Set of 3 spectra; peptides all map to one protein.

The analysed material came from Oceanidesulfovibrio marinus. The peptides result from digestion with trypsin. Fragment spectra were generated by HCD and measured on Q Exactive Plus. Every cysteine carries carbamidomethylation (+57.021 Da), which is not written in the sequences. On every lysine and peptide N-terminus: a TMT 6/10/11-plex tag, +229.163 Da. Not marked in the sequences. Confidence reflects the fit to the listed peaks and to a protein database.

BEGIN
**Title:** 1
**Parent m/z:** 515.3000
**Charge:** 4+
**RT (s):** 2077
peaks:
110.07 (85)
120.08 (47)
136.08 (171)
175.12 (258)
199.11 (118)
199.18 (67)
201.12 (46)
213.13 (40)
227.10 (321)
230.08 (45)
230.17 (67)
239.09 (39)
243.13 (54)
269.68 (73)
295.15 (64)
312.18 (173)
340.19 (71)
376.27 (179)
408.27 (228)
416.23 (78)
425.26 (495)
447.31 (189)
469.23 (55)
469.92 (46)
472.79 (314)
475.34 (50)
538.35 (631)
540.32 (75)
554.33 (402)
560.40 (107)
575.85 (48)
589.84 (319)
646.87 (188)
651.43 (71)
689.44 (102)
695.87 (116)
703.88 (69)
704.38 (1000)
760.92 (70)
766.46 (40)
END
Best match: KLDEYANDIIIHR (firm)
Ions assigned: 110.07 = imm H; 136.08 = imm Y; 175.12 = y1; 213.13 = y3++; 230.08 = internal ND; 230.17 = whole tag; 269.68 = y4++; 295.15 = y2-NH3; 312.18 = y2; 408.27 = b3++; 425.26 = y3; 472.79 = b4++; 538.35 = y4; 554.33 = b5++; 589.84 = b6++; 646.87 = b7++; 651.43 = y5; 695.87 = b8-NH3++; 704.38 = b8++; 760.92 = b9++; 766.46 = y6

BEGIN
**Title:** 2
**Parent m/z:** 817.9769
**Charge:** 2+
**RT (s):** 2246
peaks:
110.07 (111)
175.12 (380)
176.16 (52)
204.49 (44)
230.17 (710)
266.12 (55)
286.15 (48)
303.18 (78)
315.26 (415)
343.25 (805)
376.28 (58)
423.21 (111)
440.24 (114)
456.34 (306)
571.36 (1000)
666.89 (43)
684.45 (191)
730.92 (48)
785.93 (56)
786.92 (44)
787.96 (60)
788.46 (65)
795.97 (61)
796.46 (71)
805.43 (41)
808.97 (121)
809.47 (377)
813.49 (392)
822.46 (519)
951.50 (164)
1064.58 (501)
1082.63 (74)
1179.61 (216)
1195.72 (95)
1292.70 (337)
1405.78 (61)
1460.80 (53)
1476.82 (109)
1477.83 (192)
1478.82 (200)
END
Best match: ILDIEPTAIHQR (firm)
Ions assigned: 110.07 = imm H; 175.12 = y1; 230.17 = whole tag; 266.12 = internal HQ; 286.15 = y2-NH3; 303.18 = y2; 315.26 = a1; 343.25 = b1; 423.21 = y3-NH3; 440.24 = y3; 456.34 = b2; 571.36 = b3; 666.89 = b10++; 684.45 = b4; 730.92 = b11++; 805.43 = y7-NH3; 808.97 = prec-H2O++; 809.47 = prec-NH3++; 813.49 = b5; 822.46 = y7; 951.50 = y8; 1064.58 = y9; 1082.63 = b8; 1179.61 = y10; 1195.72 = b9; 1292.70 = y11

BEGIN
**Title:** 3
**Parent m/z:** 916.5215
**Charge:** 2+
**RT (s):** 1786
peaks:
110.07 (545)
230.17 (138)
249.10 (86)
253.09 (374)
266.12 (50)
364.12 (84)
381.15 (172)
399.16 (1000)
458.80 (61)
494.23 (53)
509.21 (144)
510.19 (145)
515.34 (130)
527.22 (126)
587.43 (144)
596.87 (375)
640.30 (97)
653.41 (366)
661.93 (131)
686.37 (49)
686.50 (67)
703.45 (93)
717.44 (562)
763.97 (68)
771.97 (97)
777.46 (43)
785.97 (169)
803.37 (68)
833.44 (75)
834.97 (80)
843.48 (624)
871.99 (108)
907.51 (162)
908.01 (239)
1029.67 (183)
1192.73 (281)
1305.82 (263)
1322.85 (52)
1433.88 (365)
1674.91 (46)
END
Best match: KVTELYLQHDGA (firm)
Ions assigned: 110.07 = imm H; 230.17 = whole tag; 253.09 = internal HD; 266.12 = internal QH; 381.15 = y4-H2O; 399.16 = y4; 494.23 = internal LQHD; 509.21 = y5-H2O; 510.19 = y5-NH3; 527.22 = y5; 587.43 = b1; 596.87 = b6++; 640.30 = y6; 653.41 = b7++; 686.50 = b2; 717.44 = b8++; 777.46 = b9-NH3++; 785.97 = b9++; 803.37 = y7; 834.97 = b10-NH3++; 843.48 = b10++; 871.99 = b11++; 907.51 = prec-H2O++; 908.01 = prec-NH3++; 1029.67 = b5; 1192.73 = b6; 1305.82 = b7; 1433.88 = b8

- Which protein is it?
  Fructose-1,6-bisphosphatase class 1 (fbp, A0A6P1ZK35).

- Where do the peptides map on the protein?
  KLDEYANDIIIHR (69-81), ILDIEPTAIHQR (306-317), KVTELYLQHDGA (330-341).

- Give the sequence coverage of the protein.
  The sequence coverage is 37 of 341 residues, equal to 11%.